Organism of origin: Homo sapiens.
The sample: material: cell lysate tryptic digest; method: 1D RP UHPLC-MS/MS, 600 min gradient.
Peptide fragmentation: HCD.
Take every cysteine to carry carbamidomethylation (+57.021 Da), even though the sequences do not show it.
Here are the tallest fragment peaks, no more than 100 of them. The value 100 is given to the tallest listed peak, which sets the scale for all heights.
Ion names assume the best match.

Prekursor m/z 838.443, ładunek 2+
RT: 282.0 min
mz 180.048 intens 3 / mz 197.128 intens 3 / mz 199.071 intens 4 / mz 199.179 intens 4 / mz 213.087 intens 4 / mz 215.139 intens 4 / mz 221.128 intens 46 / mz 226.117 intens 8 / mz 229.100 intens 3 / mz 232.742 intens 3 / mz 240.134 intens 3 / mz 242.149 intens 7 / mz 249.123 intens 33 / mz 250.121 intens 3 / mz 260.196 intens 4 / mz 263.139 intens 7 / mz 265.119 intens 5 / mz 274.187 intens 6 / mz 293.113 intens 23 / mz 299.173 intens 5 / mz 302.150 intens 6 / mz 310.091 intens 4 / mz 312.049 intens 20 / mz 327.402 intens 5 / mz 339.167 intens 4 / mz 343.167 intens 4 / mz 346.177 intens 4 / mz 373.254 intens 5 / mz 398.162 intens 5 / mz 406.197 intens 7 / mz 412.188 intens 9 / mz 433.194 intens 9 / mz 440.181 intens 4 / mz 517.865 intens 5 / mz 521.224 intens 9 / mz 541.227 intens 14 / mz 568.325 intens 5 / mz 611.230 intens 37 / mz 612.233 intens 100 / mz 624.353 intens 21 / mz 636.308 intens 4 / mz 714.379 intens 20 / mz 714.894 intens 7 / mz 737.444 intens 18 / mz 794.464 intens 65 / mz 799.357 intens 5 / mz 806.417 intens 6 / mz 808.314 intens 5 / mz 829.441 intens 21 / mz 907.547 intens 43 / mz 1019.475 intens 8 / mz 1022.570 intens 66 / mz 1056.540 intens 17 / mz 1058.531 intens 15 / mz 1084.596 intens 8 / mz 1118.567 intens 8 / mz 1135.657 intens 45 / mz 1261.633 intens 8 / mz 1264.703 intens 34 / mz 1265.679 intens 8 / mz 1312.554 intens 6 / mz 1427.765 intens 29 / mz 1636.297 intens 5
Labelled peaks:
274.187 y2
373.254 y3
624.353 y5
737.444 y6
794.464 y7
907.547 y8
1022.570 y9
1135.657 y10
568.325 y10++
1264.703 y11
1427.765 y12
714.379 y12++
249.123 b2
412.188 b3
541.227 b4
636.308 b5-H2O
221.128 a2
829.441 prec-H2O++
265.119 internal YE-CO
293.113 internal YE
406.197 internal YEL
440.181 internal FYE
521.224 internal YELD
Top candidate: TFYELDLGLNHVVR
How sure: near certain, 99%
Modified residues: none | Chemical formula: C77H118N20O22 | Monoisotopic mass: 1674.8730 Da | Matched intensity: 59% | From protein: Splicing factor 3B subunit 3 (SF3B3, Q15393) | Location: 209-222 | Protein's organism: Homo sapiens | Residues whose order the peaks leave open: T1-F2, N10-H11, V13-R14